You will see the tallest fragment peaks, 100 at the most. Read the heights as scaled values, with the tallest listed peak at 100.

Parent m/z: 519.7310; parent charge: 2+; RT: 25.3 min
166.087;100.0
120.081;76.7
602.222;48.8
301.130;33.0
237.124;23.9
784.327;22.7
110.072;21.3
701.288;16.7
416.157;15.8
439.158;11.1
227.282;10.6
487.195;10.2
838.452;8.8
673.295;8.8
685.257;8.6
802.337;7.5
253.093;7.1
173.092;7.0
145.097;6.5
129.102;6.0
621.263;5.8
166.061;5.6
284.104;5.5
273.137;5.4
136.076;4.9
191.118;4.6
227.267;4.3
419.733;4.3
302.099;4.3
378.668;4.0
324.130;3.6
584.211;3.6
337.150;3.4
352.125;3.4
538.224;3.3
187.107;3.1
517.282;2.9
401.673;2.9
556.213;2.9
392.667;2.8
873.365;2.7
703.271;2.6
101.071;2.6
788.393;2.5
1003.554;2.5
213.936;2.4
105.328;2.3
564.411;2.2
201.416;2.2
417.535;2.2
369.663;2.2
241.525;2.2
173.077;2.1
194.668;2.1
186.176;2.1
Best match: YHDADVTAF, 99%
Mods: none; Chemical formula: C47H63N11O16; Monoisotopic mass: 1037.4454 Da; Backbone bonds with an ion: 7 of 8; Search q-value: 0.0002; Observed mass: 1037.447 Da; Specificity: one end was not made by the enzyme
What each peak is:
166.09: y1
237.12: y2
301.13: b2
416.16: b3
487.20: b4
602.22: b5
701.29: b6
802.34: b7
401.67: b7²⁺
584.21: b5-H2O
784.33: b7-H2O
392.67: b7-H2O²⁺
273.14: a2
673.30: a6
145.10: int TA-CO
173.09: int TA
253.09: int HD
302.10: int DAD
324.13: int HDA
439.16: int HDAD
110.07: immonium H
120.08: immonium F
136.08: immonium Y

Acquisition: Enzymatic digestion was performed using trypsin. Which fragmentation method? HCD.